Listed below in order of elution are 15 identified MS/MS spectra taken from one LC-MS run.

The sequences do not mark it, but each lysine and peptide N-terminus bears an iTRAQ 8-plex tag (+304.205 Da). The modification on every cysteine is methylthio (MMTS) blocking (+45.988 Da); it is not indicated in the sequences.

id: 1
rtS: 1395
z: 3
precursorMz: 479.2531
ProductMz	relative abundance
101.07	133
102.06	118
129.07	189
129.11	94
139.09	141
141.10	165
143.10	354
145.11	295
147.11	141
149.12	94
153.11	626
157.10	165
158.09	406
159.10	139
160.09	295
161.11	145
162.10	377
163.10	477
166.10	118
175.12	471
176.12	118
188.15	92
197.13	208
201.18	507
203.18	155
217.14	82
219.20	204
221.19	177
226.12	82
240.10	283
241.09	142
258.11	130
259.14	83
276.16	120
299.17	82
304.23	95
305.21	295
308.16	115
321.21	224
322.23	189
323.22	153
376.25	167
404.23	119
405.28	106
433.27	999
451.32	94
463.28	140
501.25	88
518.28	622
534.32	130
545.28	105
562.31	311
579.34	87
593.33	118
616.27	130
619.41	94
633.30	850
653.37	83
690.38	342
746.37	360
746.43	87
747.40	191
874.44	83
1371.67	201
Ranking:
- QEQIDNQTR (prob. 99%)
PTMs: only the fixed ones | Bonds covered: 8 of 8 | Protein's organism: Homo sapiens
Assigned peaks:
  433.27 b1
  633.30 y5
  518.28 y4
  175.12 y1
  746.37 y6
  690.38 b3
  562.31 b2
  305.21 intact tag
  616.27 y5-NH3
  534.32 a2
  276.16 y2
  404.23 y3
  405.28 a1
  545.28 b2-NH3
  501.25 y4-NH3
  874.44 y7
  259.14 y2-NH3

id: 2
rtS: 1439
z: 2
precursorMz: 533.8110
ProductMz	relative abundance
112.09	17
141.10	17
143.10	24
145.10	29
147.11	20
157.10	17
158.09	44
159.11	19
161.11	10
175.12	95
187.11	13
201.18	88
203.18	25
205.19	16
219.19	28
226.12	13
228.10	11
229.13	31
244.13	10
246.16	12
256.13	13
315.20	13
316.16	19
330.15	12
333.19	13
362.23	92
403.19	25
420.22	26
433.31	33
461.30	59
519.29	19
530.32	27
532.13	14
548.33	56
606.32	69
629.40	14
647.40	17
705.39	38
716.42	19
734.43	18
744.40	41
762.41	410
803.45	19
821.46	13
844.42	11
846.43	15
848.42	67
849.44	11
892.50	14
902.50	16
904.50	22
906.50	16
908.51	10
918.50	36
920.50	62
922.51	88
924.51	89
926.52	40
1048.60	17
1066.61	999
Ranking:
- GVSVSSAR (prob. 99%)
PTMs: only the fixed ones | Bonds covered: 7 of 7 | Protein's organism: Homo sapiens
Assigned peaks:
  1066.61 p
  175.12 y1
  362.23 b1
  606.32 y6
  461.30 b2
  548.33 b3
  158.09 y1-NH3
  705.39 y7
  433.31 a2
  229.13 y2-NH3
  530.32 b3-H2O
  420.22 y4
  403.19 y4-NH3
  716.42 b5-H2O
  519.29 y5
  803.45 b6-H2O
  316.16 y3-NH3
  734.43 b5
  647.40 b4
  112.09 immonium R-NH3
  629.40 b4-H2O
  892.50 b7
  821.46 b6
  333.19 y3
  246.16 y2

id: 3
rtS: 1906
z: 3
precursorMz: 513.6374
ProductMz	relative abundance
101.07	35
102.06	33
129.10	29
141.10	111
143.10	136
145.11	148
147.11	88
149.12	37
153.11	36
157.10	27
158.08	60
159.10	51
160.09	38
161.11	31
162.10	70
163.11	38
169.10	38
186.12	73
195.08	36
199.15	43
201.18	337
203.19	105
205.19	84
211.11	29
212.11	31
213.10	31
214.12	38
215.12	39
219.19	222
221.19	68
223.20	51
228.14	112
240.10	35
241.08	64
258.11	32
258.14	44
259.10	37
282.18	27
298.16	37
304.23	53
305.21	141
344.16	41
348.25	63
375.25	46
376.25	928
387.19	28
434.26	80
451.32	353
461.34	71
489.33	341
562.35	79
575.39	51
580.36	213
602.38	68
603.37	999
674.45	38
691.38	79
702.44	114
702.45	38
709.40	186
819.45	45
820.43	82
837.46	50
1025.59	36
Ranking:
- AINVQEEK (prob. 99%)
PTMs: only the fixed ones | Bonds covered: 7 of 7 | Protein's organism: Homo sapiens
Assigned peaks:
  603.37 b3
  376.25 b1
  451.32 y1
  489.33 b2
  580.36 y2
  709.40 y3
  305.21 intact tag
  820.43 y4-NH3
  691.38 y3-H2O
  562.35 y2-H2O
  186.12 int NV-CO
  461.34 a2
  348.25 a1
  575.39 a3
  837.46 y4
  819.45 y4-H2O
  674.45 a4
  214.12 int NV
  702.45 b4
  101.07 immonium Q
  258.11 int QE

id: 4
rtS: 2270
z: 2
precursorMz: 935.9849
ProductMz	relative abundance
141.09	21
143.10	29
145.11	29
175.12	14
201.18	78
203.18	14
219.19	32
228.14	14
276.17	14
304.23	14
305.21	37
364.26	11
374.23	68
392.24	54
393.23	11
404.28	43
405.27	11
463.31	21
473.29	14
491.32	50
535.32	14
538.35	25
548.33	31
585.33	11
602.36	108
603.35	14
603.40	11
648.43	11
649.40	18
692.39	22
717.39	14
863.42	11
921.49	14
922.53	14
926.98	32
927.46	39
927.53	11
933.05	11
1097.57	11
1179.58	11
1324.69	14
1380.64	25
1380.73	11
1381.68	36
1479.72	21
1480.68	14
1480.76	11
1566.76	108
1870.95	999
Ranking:
- SVGGSGGGSFGDNLVTR (prob. 99%)
PTMs: only the fixed ones | Bonds covered: 10 of 16 | Protein's organism: Homo sapiens
Assigned peaks:
  1870.95 p
  602.36 y5
  392.24 b1
  927.46 p-NH3^2
  305.21 intact tag
  926.98 p-H2O^2
  548.33 b3
  1380.64 y15
  692.39 b5
  463.31 a2
  1479.72 y16
  175.12 y1
  276.17 y2
  717.39 y6
  921.49 y8
  364.26 a1
  585.33 y5-NH3
  1097.57 b10
  1179.58 y12

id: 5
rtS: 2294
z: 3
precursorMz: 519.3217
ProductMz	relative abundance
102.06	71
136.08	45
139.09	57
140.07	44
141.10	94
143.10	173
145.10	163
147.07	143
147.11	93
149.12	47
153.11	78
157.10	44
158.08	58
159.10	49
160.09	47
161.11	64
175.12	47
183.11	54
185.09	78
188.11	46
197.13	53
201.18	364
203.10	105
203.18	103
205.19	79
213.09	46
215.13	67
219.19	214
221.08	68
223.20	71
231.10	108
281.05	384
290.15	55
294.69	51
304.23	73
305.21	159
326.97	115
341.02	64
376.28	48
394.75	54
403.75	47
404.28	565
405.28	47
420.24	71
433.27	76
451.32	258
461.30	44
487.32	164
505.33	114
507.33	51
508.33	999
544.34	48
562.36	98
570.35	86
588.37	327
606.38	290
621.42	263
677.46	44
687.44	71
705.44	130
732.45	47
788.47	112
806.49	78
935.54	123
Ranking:
- VTTVTEIGK (prob. 99%)
PTMs: only the fixed ones | Bonds covered: 8 of 8 | Protein's organism: Homo sapiens
Assigned peaks:
  508.33 y2
  404.28 b1
  588.37 b3-H2O
  606.38 b3
  621.42 y3
  451.32 y1
  487.32 b2-H2O
  305.21 intact tag
  705.44 b4
  935.54 b6
  505.33 b2
  788.47 b5-H2O
  231.10 int TE
  203.10 int TT
  185.09 int TT-H2O
  806.49 b5
  102.06 immonium E
  687.44 b4-H2O
  732.45 y4-H2O
  213.09 int TE-H2O

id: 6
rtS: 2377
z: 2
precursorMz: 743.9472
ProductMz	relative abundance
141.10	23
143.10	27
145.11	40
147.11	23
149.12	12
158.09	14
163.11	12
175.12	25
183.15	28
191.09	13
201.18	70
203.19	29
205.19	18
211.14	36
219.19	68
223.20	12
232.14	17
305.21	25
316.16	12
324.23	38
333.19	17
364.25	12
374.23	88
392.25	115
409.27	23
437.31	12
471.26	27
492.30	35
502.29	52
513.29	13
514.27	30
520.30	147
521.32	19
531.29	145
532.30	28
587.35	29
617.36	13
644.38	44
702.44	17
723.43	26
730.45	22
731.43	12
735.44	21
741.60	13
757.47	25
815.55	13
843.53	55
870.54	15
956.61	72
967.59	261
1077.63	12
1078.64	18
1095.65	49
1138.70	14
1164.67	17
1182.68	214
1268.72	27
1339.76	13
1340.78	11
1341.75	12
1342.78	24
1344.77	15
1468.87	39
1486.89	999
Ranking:
- SQPLLIPTTGR (prob. 99%)
PTMs: only the fixed ones | Bonds covered: 9 of 10 | Protein's organism: Homo sapiens
Assigned peaks:
  1486.89 p
  967.59 y9
  520.30 b2
  531.29 y5
  392.25 b1
  956.61 b6
  843.53 b5
  502.29 b2-H2O
  1095.65 y10
  644.38 y6
  492.30 a2
  514.27 y5-NH3
  757.47 y7
  175.12 y1
  305.21 intact tag
  730.45 b4
  735.44 p-NH3^2
  1078.64 y10-NH3
  333.19 y3
  232.14 y2
  702.44 a4
  870.54 y8
  158.09 y1-NH3
  617.36 b3
  316.16 y3-NH3
  364.25 a1
  1077.63 y10-H2O

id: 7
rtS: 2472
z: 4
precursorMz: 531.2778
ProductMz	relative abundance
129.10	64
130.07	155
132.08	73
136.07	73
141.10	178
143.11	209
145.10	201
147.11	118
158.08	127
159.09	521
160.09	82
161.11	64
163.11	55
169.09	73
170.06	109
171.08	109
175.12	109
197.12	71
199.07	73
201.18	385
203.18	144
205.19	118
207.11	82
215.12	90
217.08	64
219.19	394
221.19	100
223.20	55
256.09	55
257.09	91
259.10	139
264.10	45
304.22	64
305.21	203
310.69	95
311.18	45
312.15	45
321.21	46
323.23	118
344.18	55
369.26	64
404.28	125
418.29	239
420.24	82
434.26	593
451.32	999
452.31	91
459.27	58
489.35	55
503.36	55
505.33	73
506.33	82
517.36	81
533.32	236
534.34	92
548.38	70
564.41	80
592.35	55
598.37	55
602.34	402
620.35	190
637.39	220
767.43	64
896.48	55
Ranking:
- EVSFQSTGESEWK (prob. 99%)
PTMs: only the fixed ones | Bonds covered: 6 of 12 | Protein's organism: Homo sapiens
Assigned peaks:
  451.32 y1
  434.26 b1
  159.09 immonium W
  602.34 b3-H2O
  533.32 b2
  637.39 y2
  305.21 intact tag
  620.35 b3
  310.69 y2-NH3^2
  505.33 a2
  767.43 b4

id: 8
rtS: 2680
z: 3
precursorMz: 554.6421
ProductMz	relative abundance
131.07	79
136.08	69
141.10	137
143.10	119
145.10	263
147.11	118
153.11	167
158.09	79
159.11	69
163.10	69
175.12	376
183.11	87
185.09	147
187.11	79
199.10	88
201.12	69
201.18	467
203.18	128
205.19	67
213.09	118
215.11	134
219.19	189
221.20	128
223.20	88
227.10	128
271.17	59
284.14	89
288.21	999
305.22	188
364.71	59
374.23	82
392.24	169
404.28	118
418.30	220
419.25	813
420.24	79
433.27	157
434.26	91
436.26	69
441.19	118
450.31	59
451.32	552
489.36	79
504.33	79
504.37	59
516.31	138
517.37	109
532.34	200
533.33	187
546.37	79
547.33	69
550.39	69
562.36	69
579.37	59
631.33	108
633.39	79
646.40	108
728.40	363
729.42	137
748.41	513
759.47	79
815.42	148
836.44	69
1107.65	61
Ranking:
- NLTDVSPDLDIR (prob. 90%)
PTMs: only the fixed ones | Bonds covered: 10 of 11 | Protein's organism: Homo sapiens
Assigned peaks:
  288.21 y2
  419.25 b1
  748.41 b4
  175.12 y1
  728.40 y6
  532.34 b2
  305.22 intact tag
  815.42 y7
  516.31 y4
  631.33 y5
  158.09 y1-NH3
  633.39 b3
  364.71 y6^2
  271.17 y2-NH3

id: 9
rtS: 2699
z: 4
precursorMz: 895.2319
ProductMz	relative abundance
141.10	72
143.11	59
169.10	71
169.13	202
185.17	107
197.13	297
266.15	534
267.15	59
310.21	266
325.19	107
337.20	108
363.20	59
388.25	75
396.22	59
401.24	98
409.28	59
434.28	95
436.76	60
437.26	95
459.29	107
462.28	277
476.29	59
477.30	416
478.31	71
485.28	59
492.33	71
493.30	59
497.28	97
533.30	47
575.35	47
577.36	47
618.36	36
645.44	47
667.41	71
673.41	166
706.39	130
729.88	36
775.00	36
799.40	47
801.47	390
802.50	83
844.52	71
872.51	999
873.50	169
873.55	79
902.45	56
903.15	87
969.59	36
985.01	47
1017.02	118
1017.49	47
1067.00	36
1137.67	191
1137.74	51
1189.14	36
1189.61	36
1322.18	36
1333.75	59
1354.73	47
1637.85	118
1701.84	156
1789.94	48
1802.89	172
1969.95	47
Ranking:
- TAPVQAPPAPVIVTETPEPAM(ox)TSGVYRPPGAR (prob. 90%)
PTMs: oxidation on M21 | Bonds covered: 8 of 31 | Protein's organism: Homo sapiens
Assigned peaks:
  872.51 b6
  266.15 int APP
  477.30 b2
  801.47 b5
  310.21 int PVI
  1137.67 b9
  1802.89 y17
  673.41 b4
  1701.84 y16
  1637.85 y16-CH4SO
  459.29 b2-H2O
  325.19 int PVQ
  497.28 y5
  844.52 a6
  363.20 int PPAP
  409.28 int PVIV

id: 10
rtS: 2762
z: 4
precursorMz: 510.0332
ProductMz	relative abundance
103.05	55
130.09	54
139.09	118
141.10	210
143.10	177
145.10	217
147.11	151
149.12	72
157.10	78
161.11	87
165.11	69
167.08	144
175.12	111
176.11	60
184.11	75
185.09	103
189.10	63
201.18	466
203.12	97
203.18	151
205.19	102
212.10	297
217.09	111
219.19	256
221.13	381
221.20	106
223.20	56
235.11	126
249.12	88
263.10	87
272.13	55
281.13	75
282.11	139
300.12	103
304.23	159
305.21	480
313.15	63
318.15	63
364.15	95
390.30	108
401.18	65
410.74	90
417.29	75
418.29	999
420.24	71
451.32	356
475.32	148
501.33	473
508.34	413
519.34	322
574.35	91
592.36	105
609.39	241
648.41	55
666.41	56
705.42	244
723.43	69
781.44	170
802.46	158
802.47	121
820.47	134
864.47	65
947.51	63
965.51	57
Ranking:
- LTFDTTFSPNTGK (prob. 99%)
PTMs: only the fixed ones | Bonds covered: 9 of 12 | Protein's organism: Homo sapiens
Assigned peaks:
  418.29 b1
  305.21 intact tag
  501.33 b2-H2O
  508.34 y2
  221.13 int TF-CO
  451.32 y1
  519.34 b2
  212.10 int PN
  705.42 y4-H2O
  609.39 y3
  781.44 b4
  167.08 int SP-H2O
  820.47 y5
  235.11 int FS
  802.47 y5-H2O
  390.30 a1
  592.36 y3-NH3
  185.09 int SP
  410.74 y5^2
  249.12 int TF
  263.10 int FD
  157.10 int SP-CO
  723.43 y4
  864.47 b5-H2O
  313.15 int PNT
  666.41 b3

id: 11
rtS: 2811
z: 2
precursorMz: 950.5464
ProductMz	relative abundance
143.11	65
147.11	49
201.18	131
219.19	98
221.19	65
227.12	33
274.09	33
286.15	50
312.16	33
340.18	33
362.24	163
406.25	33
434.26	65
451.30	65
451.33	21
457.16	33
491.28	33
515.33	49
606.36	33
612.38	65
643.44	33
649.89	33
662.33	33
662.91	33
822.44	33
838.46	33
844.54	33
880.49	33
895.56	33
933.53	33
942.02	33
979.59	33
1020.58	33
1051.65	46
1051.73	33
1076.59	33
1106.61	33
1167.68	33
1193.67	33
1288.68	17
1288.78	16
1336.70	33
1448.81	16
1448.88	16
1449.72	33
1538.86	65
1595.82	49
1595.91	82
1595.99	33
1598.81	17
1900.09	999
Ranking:
- GPFTDVVTTNLK (prob. 90%)
PTMs: only the fixed ones | Bonds covered: 6 of 11
Assigned peaks:
  362.24 b1
  1538.86 y11
  606.36 b3
  822.44 b5
  979.59 y6
  1020.58 b7
  1336.70 b10

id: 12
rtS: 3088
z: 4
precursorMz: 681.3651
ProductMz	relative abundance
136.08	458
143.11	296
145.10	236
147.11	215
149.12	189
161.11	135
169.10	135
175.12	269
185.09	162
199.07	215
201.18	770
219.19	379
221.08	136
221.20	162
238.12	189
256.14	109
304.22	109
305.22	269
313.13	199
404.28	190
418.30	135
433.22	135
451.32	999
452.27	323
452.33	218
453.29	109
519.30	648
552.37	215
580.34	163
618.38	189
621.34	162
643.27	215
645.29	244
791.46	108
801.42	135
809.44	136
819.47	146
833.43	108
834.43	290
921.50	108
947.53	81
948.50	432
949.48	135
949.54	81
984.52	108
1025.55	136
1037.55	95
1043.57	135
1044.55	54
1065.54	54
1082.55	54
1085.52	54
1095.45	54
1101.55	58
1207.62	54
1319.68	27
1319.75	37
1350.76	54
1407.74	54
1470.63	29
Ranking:
- VDVGGSEPASLSYLSFEGATK (prob. 90%)
PTMs: only the fixed ones | Bonds covered: 8 of 20 | Protein's organism: Homo sapiens
Assigned peaks:
  451.32 y1
  519.30 b2
  136.08 immonium Y
  948.50 b7
  552.37 y2
  404.28 b1
  618.38 b3
  819.47 b6
  1025.55 y7-H2O
  1043.57 y7
  791.46 y5-H2O

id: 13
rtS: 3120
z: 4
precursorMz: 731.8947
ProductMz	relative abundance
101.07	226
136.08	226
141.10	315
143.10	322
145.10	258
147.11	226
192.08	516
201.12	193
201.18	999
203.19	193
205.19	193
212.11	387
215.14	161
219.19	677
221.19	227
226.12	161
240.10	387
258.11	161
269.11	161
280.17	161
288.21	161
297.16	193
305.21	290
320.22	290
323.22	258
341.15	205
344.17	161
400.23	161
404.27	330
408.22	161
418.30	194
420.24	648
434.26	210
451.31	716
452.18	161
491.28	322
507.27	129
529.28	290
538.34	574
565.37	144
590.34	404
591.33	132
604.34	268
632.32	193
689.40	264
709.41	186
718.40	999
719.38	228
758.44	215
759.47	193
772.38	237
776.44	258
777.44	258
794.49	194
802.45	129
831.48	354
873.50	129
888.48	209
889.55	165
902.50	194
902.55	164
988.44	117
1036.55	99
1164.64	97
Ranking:
- DALNLAQMQEQTLQLEQQSK (prob. 90%)
PTMs: only the fixed ones | Bonds covered: 8 of 19
Assigned peaks:
  718.40 b4
  451.31 y1
  420.24 b1
  538.34 y2
  831.48 b5
  491.28 b2
  305.21 intact tag
  776.44 y4-H2O
  777.44 y4-NH3
  902.50 b6
  1164.64 y7

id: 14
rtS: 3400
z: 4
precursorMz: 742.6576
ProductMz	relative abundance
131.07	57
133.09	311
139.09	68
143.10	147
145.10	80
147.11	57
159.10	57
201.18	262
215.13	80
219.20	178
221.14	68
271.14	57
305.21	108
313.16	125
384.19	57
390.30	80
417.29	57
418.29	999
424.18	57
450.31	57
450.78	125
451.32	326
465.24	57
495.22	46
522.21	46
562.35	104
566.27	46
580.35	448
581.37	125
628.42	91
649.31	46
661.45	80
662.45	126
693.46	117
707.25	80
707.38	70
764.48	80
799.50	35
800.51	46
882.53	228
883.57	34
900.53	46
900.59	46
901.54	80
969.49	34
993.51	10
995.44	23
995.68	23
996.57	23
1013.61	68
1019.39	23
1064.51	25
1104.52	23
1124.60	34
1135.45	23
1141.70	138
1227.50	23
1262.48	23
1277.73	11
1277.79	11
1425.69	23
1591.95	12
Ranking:
- LPIGNTIQPSQAATFMNDAIEK (prob. 90%)
PTMs: only the fixed ones | Bonds covered: 8 of 21 | Protein's organism: Homo sapiens
Assigned peaks:
  418.29 b1
  580.35 y2
  451.32 y1
  882.53 b6-H2O
  1141.70 b8
  305.21 intact tag
  562.35 y2-H2O
  628.42 b3
  390.30 a1
  764.48 y4
  271.14 int QAA
  384.19 int PSQA
  799.50 b5
  969.49 y15-NH3^2
  1124.60 y7

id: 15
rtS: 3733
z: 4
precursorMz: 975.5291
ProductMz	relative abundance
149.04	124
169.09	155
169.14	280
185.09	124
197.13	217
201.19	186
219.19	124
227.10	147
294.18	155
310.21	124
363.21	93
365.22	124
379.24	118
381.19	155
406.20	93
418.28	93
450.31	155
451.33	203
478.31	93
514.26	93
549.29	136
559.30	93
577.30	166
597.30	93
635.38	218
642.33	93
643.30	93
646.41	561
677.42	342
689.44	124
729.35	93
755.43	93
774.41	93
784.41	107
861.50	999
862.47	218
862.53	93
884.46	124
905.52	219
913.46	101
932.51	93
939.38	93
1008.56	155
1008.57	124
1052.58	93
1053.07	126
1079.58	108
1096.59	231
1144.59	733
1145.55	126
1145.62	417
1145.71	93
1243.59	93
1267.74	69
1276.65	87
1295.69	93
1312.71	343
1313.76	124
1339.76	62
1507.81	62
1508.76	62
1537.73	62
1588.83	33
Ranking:
- ILDPNTGEPAPVLSSPPPADVSTFLAFPSPEK (prob. 90%)
PTMs: only the fixed ones | Bonds covered: 8 of 31 | Protein's organism: Homo sapiens
Assigned peaks:
  861.50 y5
  646.41 b3
  1312.71 b10
  677.42 y3
  862.47 y13-H2O^2
  451.33 y1
  577.30 int PPPADV
  365.22 int PAPV
  1008.57 y6
  755.43 y11-H2O^2
  1052.58 y17^2
  1295.69 b10-NH3
  1339.76 y9

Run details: Sample: Homo sapiens. Sample conditions: strain: Calu-3; material: cells. Digestion was done with trypsin. The instrument in this experiment was TripleTOF 5600.